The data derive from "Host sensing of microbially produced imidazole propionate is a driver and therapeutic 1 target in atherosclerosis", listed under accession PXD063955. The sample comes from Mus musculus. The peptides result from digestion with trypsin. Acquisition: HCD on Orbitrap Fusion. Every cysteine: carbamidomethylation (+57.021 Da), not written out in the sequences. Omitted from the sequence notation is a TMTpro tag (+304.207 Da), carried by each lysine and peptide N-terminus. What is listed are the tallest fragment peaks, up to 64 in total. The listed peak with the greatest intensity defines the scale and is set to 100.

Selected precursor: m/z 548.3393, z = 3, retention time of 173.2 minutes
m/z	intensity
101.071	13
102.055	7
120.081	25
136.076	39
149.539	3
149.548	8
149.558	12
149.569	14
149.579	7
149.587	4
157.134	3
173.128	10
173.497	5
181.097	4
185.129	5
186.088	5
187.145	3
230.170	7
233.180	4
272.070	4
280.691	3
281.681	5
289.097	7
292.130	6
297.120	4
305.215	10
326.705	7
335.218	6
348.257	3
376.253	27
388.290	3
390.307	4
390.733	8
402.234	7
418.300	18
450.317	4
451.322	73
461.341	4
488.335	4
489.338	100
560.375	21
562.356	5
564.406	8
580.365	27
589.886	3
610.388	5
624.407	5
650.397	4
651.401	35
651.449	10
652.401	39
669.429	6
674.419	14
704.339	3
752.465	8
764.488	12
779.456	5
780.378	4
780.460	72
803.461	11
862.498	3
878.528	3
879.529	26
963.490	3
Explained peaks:
451.322,y1 +K
580.365,y2 +E
651.401,y3 +A
764.488,y4 +L
418.300,b1 +L
489.338,b2 +A
652.401,b3 +Y
780.460,b4 +Q
879.529,b5 +V
562.356,y2-H2O
281.681,y2-H2O++
862.498,b5-NH3
390.307,a1
461.341,a2
624.407,a3
752.465,a4
157.134,int(LA-CO)
185.129,int(LA)
292.130,int(YQ)
101.071,imm Q
102.055,imm E
136.076,imm Y
305.215,tag ion
Candidate sequences:
#1 LAYQVLAEK, 0.99
Chemical formula: C64[13C]14H129N13[15N]4O20
Calculated monoisotopic mass: 1641.9951 Da
Cleavages seen: 8 of 8
Source protein: Non-SMC condensin I complex, subunit G (Ncapg, E9PWG6)
Protein's organism: Mus musculus
Observed mass: 1641.996 Da
Order taken from the database: none